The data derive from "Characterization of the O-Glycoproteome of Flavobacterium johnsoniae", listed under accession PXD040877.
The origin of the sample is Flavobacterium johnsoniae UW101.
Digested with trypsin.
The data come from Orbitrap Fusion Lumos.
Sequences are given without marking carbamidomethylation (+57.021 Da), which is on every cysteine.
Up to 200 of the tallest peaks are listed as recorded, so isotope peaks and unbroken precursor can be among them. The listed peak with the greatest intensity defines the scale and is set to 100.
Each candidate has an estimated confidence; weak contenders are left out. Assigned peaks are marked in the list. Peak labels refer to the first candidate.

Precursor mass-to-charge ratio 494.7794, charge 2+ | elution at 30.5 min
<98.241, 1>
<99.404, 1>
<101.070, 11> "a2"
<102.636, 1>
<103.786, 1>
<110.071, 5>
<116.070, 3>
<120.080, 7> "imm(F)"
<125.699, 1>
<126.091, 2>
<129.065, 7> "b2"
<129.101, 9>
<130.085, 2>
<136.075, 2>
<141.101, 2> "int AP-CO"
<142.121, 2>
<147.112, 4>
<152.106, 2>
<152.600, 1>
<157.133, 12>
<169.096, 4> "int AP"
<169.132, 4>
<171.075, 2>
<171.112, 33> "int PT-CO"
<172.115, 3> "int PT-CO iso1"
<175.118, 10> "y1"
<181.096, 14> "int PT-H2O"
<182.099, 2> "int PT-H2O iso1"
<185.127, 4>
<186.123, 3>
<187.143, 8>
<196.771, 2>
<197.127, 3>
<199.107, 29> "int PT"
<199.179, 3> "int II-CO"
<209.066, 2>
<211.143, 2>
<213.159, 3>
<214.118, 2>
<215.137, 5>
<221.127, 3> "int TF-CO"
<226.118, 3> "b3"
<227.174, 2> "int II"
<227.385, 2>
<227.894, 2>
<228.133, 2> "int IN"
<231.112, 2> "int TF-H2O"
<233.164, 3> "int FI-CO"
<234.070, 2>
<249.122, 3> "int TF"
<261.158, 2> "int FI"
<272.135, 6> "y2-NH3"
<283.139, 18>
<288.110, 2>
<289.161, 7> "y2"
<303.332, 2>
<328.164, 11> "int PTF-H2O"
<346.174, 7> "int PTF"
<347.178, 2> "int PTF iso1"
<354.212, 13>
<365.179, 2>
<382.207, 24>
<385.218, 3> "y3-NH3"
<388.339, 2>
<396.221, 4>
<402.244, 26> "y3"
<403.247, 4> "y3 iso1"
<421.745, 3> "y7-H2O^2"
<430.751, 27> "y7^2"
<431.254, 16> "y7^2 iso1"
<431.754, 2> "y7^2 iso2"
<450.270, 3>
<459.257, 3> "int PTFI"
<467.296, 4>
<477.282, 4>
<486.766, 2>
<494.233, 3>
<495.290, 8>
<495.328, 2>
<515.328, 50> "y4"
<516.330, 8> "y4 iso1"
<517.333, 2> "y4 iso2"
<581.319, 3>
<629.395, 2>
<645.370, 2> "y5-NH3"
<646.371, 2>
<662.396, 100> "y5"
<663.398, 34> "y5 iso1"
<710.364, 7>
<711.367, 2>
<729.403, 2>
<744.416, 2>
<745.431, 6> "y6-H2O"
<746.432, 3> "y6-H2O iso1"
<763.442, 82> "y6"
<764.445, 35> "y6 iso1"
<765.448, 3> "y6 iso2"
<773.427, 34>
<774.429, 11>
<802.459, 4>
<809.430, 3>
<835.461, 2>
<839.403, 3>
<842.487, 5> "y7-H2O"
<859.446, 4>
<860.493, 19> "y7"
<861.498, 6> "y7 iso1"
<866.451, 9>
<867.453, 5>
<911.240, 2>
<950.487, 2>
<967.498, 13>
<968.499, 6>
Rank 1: GAPTFIINR
How sure: 99%
Modified residues: none | Chemical formula: C45H73N13O12 | Calculated mass: 987.5502 Da | Bonds covered: 7 of 8 | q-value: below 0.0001 | Organism: Flavobacterium johnsoniae | Measured neutral mass: 987.544 Da | Order not shown by the fragments: G1-A2
Looks chimeric with: LTSTITGVEMFRK (3+), giving 147.112 [y1]; 215.137 [b2]; 581.319 [y4]; 710.364 [y5]; 809.430 [y6]; 866.451 [y7]; 967.498 [y8]